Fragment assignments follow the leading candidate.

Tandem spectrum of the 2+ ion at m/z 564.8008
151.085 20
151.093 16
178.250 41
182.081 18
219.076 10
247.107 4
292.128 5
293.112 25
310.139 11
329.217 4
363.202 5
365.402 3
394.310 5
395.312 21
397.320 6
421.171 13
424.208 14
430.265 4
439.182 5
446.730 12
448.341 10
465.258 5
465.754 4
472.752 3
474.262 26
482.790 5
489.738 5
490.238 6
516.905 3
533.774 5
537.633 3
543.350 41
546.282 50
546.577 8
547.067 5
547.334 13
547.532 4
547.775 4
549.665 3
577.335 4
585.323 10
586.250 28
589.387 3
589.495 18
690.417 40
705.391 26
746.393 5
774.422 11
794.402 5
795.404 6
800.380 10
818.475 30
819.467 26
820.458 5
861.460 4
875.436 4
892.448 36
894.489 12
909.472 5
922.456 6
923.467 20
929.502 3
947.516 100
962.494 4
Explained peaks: 182.081 = y1 +Y; 310.139 = y2 +Q; 439.182 = y3 +E; 586.250 = y4 +F; 800.380 = y6 +TL; 329.217 = b3 +KTV; 430.265 = b4 +T; 543.350 = b5 +L; 690.417 = b6 +F; 819.467 = b7 +E; 947.516 = b8 +Q; 474.262 = b8²⁺; 292.128 = y2-H2O; 293.112 = y2-NH3; 421.171 = y3-H2O; 929.502 = b8-H2O; 465.258 = b8-H2O²⁺; 465.754 = b8-NH3²⁺
Potential peptides:
#1 KTVTLFEQY 0.99
Calculated mass: 1127.5863 Da; Explained intensity: 43%; Cleavages seen: 6 of 8; Protein match: Syndetin (VPS50, Q96JG6); Position in protein: 509-517

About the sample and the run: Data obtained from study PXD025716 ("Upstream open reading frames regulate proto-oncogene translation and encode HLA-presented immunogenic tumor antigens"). The sample under study is from Homo sapiens. HLA class I immunoaffinity purification with pan-HLA antibody W6/32 from CD34-enriched progenitor cells; peptides separated on 25 cm PepMap nano-LC column, 90 min gradient, Orbitrap Fusion Lumos, data-dependent top-speed CID, m/z 400–650. Experimental condition: material: CD34-enriched hematopoietic progenitor cells from mobilized blood; clinical group: benign (no hematological malignancy); extract: HLA class I peptides (W6/32 immunoaffinity); method: nano-LC-MS/MS, Orbitrap Fusion Lumos, CID, positive. Sample preparation did not include digestion with a protease. Fragmentation technique: CID.